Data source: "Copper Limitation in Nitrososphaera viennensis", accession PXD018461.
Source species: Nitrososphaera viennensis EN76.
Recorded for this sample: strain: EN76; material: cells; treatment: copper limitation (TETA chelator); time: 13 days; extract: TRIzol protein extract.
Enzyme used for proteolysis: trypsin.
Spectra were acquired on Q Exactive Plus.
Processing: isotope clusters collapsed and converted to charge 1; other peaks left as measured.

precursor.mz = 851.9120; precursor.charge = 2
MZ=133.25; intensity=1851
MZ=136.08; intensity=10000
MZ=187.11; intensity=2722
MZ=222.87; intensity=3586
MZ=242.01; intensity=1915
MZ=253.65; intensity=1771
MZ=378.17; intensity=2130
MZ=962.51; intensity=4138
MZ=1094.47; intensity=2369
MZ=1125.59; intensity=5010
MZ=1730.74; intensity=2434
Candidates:
  DVYEAYTAEGTDKIK | possible
Labelled peaks: 136.08 (Imm-Y), 187.11 (a2), 378.17 (b3), 962.51 (y9), 1125.59 (y10)